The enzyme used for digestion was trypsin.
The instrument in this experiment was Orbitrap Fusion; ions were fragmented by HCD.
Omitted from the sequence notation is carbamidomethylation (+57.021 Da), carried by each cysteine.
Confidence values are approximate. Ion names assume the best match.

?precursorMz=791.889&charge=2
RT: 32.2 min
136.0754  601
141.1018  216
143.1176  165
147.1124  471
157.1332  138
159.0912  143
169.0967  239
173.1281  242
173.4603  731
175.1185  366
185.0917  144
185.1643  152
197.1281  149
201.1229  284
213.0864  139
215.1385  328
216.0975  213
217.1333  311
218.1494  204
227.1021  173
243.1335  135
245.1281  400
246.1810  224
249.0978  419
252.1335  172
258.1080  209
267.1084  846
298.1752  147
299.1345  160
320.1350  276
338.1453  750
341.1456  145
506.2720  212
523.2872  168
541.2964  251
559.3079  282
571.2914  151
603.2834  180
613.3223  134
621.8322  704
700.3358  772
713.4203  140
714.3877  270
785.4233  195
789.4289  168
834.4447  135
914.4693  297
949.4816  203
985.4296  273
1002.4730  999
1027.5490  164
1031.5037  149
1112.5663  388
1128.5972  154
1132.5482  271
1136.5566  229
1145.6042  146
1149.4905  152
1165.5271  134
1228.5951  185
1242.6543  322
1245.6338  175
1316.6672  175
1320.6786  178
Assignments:
mz,ion
147.1124,y1
218.1494,y2
1031.5037,y10
1132.5482,y11
1245.6338,y12
1316.6672,y13
267.1084,b2
338.1453,b3
201.1229,y2-NH3
1228.5951,y12-NH3
249.0978,b2-H2O
320.1350,b3-H2O
Likeliest peptide: EHAITDLNAAVDDAK - 90%
Mods: none; Chemical formula: C66H107N19O26; Intensity explained: 24%; Backbone bonds with an ion: 6 of 14